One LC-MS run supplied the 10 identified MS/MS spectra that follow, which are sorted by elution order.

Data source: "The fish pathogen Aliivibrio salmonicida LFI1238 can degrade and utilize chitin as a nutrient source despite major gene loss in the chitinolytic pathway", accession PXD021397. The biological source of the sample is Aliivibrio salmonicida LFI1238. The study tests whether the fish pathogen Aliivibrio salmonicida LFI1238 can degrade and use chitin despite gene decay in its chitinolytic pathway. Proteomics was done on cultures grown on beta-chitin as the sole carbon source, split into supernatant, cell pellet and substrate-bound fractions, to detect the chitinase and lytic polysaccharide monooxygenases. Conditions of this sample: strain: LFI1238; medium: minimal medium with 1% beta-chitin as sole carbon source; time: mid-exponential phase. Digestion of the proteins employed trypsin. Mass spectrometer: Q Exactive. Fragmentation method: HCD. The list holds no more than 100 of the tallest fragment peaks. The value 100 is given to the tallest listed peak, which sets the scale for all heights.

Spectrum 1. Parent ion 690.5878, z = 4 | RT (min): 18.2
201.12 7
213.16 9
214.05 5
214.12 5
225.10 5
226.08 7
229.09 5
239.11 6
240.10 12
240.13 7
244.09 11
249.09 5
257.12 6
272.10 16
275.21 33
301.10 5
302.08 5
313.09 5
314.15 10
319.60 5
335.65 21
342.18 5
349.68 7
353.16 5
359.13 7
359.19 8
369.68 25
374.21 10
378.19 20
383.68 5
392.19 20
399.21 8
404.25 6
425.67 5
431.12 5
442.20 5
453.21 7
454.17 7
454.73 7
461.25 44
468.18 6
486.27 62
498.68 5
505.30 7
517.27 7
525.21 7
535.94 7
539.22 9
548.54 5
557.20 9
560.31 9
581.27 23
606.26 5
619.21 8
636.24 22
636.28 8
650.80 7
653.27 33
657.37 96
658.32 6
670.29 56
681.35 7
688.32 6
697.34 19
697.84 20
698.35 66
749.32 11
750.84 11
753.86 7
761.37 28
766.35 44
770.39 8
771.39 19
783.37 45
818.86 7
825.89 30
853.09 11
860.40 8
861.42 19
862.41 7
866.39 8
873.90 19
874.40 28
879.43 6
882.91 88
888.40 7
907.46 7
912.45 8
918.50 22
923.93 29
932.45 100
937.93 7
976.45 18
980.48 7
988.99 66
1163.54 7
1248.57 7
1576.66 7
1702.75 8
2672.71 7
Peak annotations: 275.21: y2, 404.25: y3, 505.30: y4, 918.50: y7, 517.27: y8++, 697.34: y11++, 761.37: y12++, 825.89: y13++, 882.91: y14++, 932.45: y15++, 988.99: y16++, 314.15: b3, 442.20: b4, 670.29: b6, 783.37: b7, 873.90: y14-H2O++, 874.40: y14-NH3++, 923.93: y15-NH3++, 980.48: y16-NH3++, 539.22: b5-NH3, 653.27: b6-NH3, 766.35: b7-NH3, 879.43: b8-NH3, 213.16: int(IV), 214.12: int(VN), 226.08: int(NE-H2O), 229.09: int(NN), 244.09: int(NE), 257.12: int(QQ), 342.18: int(NNI), 359.19: int(TEK), 697.84: y11++ isotope
Putative peptide: GQQQNNIIVNEQSC[+57.0215]LDREQTEKK - very strong
Share of listed intensity explained: 48%
Organism: Aliivibrio salmonicida
Precursor neutral mass: 2758.322 Da
Order not shown by the fragments: G1-Q3, S13-L15, R17-Q19

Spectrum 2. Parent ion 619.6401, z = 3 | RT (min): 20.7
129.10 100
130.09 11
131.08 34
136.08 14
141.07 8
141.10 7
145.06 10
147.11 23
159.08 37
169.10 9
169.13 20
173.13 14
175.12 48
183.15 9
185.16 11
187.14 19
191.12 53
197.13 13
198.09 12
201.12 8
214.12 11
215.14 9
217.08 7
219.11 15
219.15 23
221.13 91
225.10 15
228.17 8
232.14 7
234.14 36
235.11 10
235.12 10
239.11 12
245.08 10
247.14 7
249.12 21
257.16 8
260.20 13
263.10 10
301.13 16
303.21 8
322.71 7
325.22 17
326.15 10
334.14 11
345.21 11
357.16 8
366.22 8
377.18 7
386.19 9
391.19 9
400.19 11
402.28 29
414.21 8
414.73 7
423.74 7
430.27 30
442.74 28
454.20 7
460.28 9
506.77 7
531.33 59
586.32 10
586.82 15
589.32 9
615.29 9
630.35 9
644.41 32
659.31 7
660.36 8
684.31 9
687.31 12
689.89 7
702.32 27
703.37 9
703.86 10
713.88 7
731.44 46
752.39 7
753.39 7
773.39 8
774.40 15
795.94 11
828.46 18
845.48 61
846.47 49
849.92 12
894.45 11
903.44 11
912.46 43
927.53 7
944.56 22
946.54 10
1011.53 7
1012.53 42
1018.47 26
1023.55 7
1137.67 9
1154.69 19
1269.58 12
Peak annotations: 234.14: y2, 430.27: y4, 630.35: y6, 1012.53: y10, 506.77: y10++, 849.92: y16++, 159.08: b2, 414.21: y8-NH3++, 141.07: b2-H2O, 198.09: b3-H2O, 131.08: a2, 136.08: imm. Y
Putative peptide: ASGSELYHPAVDAEPVKS - strong
Share of listed intensity explained: 14%
Organism: Aliivibrio salmonicida
Precursor neutral mass: 1855.898 Da
Order not shown by the fragments: A1-S2, G3-H8, P9-D12, A13-E14, P15-V16, K17-S18
Likely also present: TFQTHSPIVNSIEVKR [z=3] - 175.12: y1, 249.12: b2, 303.21: y2, 377.18: b3, 402.28: y3, 531.33: y4, 615.29: b5, 644.41: y5, 702.32: b6, 731.44: y6, 845.48: y7, 912.46: b8, 944.56: y8, 1011.53: b9, 1154.69: y10

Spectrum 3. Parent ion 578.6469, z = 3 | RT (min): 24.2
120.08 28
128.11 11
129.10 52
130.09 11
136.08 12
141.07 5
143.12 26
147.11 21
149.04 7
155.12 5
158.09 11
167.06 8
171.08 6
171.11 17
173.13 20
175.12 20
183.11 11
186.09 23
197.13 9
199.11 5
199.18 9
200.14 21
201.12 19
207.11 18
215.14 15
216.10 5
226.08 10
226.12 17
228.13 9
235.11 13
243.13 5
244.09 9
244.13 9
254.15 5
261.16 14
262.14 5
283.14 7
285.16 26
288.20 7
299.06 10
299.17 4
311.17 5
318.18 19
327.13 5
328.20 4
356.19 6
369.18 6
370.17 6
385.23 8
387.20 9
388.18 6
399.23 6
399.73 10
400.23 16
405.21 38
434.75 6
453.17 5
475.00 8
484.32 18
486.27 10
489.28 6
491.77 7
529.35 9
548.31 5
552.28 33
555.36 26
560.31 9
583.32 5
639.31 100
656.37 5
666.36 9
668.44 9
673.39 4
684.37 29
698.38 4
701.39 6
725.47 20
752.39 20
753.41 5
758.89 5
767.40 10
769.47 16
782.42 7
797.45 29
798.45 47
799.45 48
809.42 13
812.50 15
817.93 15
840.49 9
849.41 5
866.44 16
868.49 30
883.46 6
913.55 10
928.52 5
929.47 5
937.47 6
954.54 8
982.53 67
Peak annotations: 147.11: y1, 261.16: y2, 318.18: y3, 405.21: y4, 552.28: y5, 639.31: y6, 752.39: y7, 866.44: y8, 937.47: y9, 767.40: y14++, 817.93: y15++, 201.12: b2, 486.27: b4, 583.32: b5, 684.37: b6, 797.45: b7, 399.23: b7++, 868.49: b8, 434.75: b8++, 982.53: b9, 491.77: b9++, 548.31: b10++, 129.10: y1-H2O, 130.09: y1-NH3, 244.13: y2-NH3, 387.20: y4-H2O, 388.18: y4-NH3, 849.41: y8-NH3, 758.89: y14-NH3++, 809.42: y15-NH3++, 183.11: b2-H2O, 666.36: b6-H2O, 173.13: a2, 656.37: a6, 840.49: a8, 954.54: a9, 158.09: int(AN-CO), 171.11: int(PT-CO), 186.09: int(AN), 197.13: int(TI-H2O), 199.11: int(PT), 200.14: int(NI-CO), 207.11: int(SF-CO), 215.14: int(TI), 228.13: int(NI), 235.11: int(SF), 299.17: int(IAN), 120.08: imm. F
Putative peptide: VTERPTIANISFSGNK - very strong
Share of listed intensity explained: 60%
Organism: Aliivibrio salmonicida
Precursor neutral mass: 1732.919 Da
Order not shown by the fragments: E3-R4
Likely also present: ENTSGIAPLVR [z=2] - 175.12: y1, 244.09: b2, 484.32: y4, 555.36: y5, 668.44: y6, 725.47: y7, 812.50: y8, 913.55: y9

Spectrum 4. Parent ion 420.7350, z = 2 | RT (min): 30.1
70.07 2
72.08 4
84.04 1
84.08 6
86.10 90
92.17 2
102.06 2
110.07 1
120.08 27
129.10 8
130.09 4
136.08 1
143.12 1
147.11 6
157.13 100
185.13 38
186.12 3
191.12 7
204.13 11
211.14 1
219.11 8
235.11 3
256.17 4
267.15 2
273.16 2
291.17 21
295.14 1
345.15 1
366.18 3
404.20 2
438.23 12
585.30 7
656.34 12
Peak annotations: 147.11: y1, 204.13: y2, 291.17: y3, 438.23: y4, 585.30: y5, 656.34: y6, 185.13: b2, 256.17: b3, 129.10: y1-H2O, 130.09: y1-NH3, 186.12: y2-H2O, 273.16: y3-H2O, 157.13: a2, 191.12: int(AF-CO), 219.11: int(AF), 235.11: int(FS), 267.15: int(FF-CO), 295.14: int(FF), 366.18: int(AFF), 84.08: imm. K-NH3, 86.10: imm. L/I, 120.08: imm. F
Putative peptide: ALAFFSGK - very strong
Share of listed intensity explained: 95%
Organism: Aliivibrio salmonicida
Precursor neutral mass: 839.455 Da
Order not shown by the fragments: A1-L2

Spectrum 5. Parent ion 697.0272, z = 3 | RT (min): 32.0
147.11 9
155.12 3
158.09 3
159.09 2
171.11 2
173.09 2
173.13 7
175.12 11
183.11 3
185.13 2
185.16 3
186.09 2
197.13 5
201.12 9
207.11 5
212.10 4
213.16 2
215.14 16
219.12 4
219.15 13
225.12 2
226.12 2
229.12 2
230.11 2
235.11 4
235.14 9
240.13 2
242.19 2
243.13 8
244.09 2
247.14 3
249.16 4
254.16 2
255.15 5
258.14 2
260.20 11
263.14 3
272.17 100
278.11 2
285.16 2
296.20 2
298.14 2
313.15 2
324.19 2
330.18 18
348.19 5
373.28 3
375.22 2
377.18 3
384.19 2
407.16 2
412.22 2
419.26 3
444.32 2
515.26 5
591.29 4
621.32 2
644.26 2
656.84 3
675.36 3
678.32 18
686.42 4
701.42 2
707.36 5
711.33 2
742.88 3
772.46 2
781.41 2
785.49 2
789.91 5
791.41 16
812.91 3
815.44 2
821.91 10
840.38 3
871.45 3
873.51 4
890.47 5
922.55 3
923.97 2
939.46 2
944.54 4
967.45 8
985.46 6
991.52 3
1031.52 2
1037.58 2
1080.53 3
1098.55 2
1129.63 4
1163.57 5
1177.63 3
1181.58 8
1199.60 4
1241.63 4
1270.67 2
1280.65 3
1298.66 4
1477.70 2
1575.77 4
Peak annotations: 147.11: y1, 260.20: y2, 373.28: y3, 444.32: y4, 686.42: y6, 785.49: y7, 922.55: y8, 1037.58: y9, 1241.63: y11, 621.32: y11++, 656.84: y12++, 707.36: y13++, 742.88: y14++, 821.91: y16++, 871.45: y17++, 201.12: b2, 348.19: b3, 242.19: y2-H2O, 1177.63: y11-CH4SO, 675.36: y13-CH4SO++, 789.91: y16-CH4SO++, 812.91: y16-H2O++, 183.11: b2-H2O, 330.18: b3-H2O, 173.13: a2, 212.10: int(GTA-H2O), 230.11: int(GTA), 240.13: int(VGT-H2O), 258.14: int(VGT)
Putative peptide: LSFVGTATAGM[+15.9949]DHVNQALLK - strong
Share of listed intensity explained: 26%
Organism: Aliivibrio salmonicida
Precursor neutral mass: 2088.060 Da
Order not shown by the fragments: L1-S2, G5-T6, G10-M11, N15-Q16
Likely also present: ELVEQRDDLTVIYQDPR [z=3] - 175.12: y1, 243.13: b2, 272.17: y2, 515.26: y4, 678.32: y5, 791.41: y6, 890.47: y7, 985.46: b8, 991.52: y8, 1098.55: b9, 1199.60: b10, 1298.66: b11

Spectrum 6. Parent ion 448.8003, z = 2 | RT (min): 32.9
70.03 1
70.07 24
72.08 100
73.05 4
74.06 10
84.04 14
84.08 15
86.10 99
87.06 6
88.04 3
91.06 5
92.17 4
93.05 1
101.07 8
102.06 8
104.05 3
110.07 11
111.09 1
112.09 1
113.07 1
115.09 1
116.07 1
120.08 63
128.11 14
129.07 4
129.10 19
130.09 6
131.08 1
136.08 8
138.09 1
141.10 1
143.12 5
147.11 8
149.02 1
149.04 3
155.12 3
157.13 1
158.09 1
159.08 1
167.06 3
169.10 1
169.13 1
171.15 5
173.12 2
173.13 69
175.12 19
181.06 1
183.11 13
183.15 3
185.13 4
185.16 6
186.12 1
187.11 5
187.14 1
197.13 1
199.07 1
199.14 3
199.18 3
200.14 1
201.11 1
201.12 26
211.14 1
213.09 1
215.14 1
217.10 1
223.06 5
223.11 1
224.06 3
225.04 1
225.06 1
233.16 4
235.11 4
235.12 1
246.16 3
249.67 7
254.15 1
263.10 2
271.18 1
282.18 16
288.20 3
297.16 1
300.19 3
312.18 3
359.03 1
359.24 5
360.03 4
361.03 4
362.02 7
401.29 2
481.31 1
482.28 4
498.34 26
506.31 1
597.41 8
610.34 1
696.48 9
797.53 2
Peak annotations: 175.12: y1, 288.20: y2, 401.29: y3, 498.34: y4, 249.67: y4++, 597.41: y5, 696.48: y6, 797.53: y7, 201.12: b2, 300.19: b3, 158.09: y1-NH3, 271.18: y2-NH3, 481.31: y4-NH3, 183.11: b2-H2O, 282.18: b3-H2O, 173.13: a2, 169.13: int(VP-CO), 171.15: int(VV-CO), 183.15: int(PI-CO), 197.13: int(VP), 199.14: int(VV), 211.14: int(PI), 70.07: imm. P, 72.08: imm. V, 74.06: imm. T, 86.10: imm. L/I, 112.09: imm. R-NH3
Putative peptide: VTVVPILR - very strong
Share of listed intensity explained: 59%
Organism: Aliivibrio salmonicida
Precursor neutral mass: 895.586 Da
Order not shown by the fragments: none

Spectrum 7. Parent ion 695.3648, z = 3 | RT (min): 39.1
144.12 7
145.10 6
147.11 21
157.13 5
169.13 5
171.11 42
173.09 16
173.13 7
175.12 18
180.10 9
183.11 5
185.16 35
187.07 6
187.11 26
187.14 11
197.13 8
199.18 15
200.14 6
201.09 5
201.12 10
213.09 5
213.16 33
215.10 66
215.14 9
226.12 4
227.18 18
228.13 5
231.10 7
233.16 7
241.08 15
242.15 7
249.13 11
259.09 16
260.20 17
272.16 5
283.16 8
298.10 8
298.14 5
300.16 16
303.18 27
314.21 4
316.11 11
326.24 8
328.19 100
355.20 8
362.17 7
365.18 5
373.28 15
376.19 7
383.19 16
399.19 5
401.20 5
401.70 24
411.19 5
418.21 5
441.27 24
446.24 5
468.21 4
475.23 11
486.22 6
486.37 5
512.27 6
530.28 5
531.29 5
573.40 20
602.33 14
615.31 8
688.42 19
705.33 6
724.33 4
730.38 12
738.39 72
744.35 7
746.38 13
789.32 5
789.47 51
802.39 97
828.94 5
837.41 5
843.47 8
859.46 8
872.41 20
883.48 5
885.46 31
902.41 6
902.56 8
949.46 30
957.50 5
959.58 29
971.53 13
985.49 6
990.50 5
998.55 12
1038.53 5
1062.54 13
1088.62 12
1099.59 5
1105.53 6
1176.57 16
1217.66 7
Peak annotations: 175.12: y1, 303.18: y2, 418.21: y3, 531.29: y4, 602.33: y5, 730.38: y6, 843.47: y7, 971.53: y9, 1099.59: y10, 615.31: b5, 744.35: b6, 872.41: b7, 985.49: b8, 957.50: a8
Putative peptide: ERLTDEQIQGALQALDQR - strong
Share of listed intensity explained: 11%
Organism: Aliivibrio salmonicida
Precursor neutral mass: 2083.073 Da
Order not shown by the fragments: E1-D5, G10-A11
Likely also present: GIEEGITNSILIK [z=2] - 147.11: y1, 171.11: b2, 260.20: y2, 300.16: b3, 373.28: y3, 486.22: b5, 486.37: y4, 573.40: y5

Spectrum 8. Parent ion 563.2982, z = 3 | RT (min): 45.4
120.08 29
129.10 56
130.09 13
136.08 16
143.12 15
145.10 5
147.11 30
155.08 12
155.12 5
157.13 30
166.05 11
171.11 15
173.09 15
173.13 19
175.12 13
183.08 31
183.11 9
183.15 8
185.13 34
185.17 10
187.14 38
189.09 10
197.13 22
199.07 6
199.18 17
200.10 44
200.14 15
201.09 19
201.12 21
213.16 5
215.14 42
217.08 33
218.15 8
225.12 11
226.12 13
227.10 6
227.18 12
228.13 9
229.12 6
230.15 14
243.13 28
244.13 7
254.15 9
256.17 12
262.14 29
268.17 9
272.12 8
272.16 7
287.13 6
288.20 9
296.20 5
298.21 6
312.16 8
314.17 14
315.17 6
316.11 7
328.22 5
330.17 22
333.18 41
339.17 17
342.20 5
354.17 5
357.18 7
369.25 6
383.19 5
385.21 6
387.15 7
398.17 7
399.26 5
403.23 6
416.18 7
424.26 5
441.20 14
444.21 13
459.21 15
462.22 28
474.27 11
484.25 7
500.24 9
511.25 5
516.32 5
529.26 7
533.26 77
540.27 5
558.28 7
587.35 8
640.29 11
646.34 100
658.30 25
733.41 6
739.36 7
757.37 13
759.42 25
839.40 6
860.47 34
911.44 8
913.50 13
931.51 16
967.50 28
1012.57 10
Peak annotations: 147.11: y1, 262.14: y2, 333.18: y3, 462.22: y4, 533.26: y5, 646.34: y6, 759.42: y7, 860.47: y8, 931.51: y9, 200.10: b2, 287.13: b3, 416.18: b4, 529.26: b5, 658.30: b6, 757.37: b7, 129.10: y1-H2O, 130.09: y1-NH3, 244.13: y2-H2O, 315.17: y3-H2O, 444.21: y4-H2O, 913.50: y9-H2O, 1012.57: y10-H2O, 183.08: b2-NH3, 398.17: b4-H2O, 511.25: b5-H2O, 640.29: b6-H2O, 739.36: b7-H2O, 911.44: b9-H2O, 254.15: int(VAT-H2O), 272.12: int(AEA), 272.16: int(VAT), 298.21: int(IIA), 312.16: int(SEL-H2O), 314.17: int(IAE), 316.11: int(EAD), 328.22: int(TII), 330.17: int(SEL), 342.20: int(LEV), 385.21: int(IAEA), 387.15: int(AEAD), 399.26: int(ATII), 459.21: int(SELE)
Putative peptide: AQSELEVATIIAEADK - very strong
Share of listed intensity explained: 51%
Organism: Aliivibrio salmonicida
Precursor neutral mass: 1686.873 Da
Order not shown by the fragments: A1-Q2

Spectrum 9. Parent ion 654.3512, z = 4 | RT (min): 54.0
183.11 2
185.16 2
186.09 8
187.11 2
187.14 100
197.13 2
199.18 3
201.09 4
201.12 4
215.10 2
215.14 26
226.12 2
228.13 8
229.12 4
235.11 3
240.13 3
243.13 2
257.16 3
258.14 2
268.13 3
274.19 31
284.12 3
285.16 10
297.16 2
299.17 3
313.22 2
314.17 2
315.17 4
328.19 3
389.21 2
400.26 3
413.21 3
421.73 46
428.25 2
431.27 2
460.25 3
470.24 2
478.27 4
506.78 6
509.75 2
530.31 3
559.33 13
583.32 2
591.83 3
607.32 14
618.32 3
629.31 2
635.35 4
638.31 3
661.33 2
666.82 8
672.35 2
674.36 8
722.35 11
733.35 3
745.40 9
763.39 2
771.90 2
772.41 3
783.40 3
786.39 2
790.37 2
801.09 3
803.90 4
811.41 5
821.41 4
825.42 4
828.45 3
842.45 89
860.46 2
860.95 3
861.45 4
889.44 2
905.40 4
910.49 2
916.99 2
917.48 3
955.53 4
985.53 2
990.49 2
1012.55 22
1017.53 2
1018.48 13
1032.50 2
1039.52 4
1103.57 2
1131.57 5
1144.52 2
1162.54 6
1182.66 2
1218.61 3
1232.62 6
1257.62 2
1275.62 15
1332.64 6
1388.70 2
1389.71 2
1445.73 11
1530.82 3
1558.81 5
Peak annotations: 431.27: y3, 559.33: y4, 674.36: y5, 745.40: y6, 842.45: y7, 421.73: y7++, 955.53: y8, 478.27: y8++, 1012.55: y9, 506.78: y9++, 1182.66: y11, 591.83: y11++, 635.35: y12++, 215.14: b2, 1103.57: b9, 1232.62: b10, 825.42: y7-NH3, 413.21: y7-NH3++, 583.32: y11-NH3++, 197.13: b2-H2O, 187.14: a2, 183.11: int(LS-H2O), 201.12: int(LS), 228.13: int(GIG), 229.12: int(ID), 240.13: int(LSG-H2O), 243.13: int(EL), 257.16: int(QK), 258.14: int(LSG), 284.12: int(PAD), 315.17: int(SGIG)
Putative peptide: TIIDELRDFELSGIGLPADQQKR - very strong
Share of listed intensity explained: 58%
Organism: Aliivibrio salmonicida
Precursor neutral mass: 2613.376 Da
Order not shown by the fragments: T1-I2, I3-F9, G13-I14, Q21-R23
Likely also present: HGVLAEFGVEMIGATADAIDKAEDR [z=4] - 607.32: b6, 618.32: y5, 733.35: y6, 811.41: b8, 1032.50: y9, 1039.52: b10, 1275.62: y12, 1332.64: y13, 1445.73: y14

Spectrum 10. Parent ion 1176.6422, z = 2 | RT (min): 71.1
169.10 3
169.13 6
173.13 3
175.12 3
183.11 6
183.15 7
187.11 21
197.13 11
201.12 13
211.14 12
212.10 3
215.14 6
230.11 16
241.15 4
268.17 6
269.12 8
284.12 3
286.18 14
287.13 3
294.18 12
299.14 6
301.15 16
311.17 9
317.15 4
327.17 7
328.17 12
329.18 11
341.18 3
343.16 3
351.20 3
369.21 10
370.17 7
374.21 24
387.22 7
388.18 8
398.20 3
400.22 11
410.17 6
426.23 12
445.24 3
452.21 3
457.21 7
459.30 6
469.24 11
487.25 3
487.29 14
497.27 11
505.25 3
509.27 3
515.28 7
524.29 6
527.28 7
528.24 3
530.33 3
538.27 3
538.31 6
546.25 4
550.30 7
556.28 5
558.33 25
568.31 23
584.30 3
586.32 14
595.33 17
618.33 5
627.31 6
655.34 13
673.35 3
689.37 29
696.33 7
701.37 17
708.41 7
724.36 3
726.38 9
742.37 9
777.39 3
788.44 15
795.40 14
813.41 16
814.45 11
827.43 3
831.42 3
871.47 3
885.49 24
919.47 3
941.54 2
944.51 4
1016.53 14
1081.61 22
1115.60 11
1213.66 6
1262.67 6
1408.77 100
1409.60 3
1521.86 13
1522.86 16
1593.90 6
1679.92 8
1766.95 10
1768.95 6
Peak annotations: 294.18: y2, 524.29: y4, 595.33: y5, 708.41: y6, 871.47: y7, 1081.61: y9, 1408.77: y12, 1521.86: y13, 1679.92: y15, 1766.95: y16, 187.11: b2, 286.18: b3, 387.22: b4, 515.28: b5, 586.32: b6, 673.35: b7, 831.42: b9, 944.51: b10, 788.44: y14-NH3++, 169.10: b2-H2O, 268.17: b3-H2O, 369.21: b4-H2O, 497.27: b5-H2O, 568.31: b6-H2O, 655.34: b7-H2O, 742.37: b8-H2O, 813.41: b9-H2O, 487.29: a5, 269.12: int(QAS-H2O), 287.13: int(QAS), 301.15: int(TQA), 311.17: int(VTQ-H2O), 317.15: int(ASSA), 328.17: int(PVM), 329.18: int(VTQ), 374.21: int(PLY), 388.18: int(TQAS), 400.22: int(VTQA), 505.25: int(MPLY), 538.31: int(PVMPL), 558.33: int(PLYIA), 689.37: int(PLYIAM), 701.37: int(PVMPLY), 1522.86: y13 isotope
Putative peptide: SVVTQASSAIPVMPLYIAMVFK - very strong
Share of listed intensity explained: 63%
Organism: Aliivibrio salmonicida
Precursor neutral mass: 2351.270 Da
Order not shown by the fragments: S1-V2, S8-A9, P11-M13, P14-L15, M19-V20, F21-K22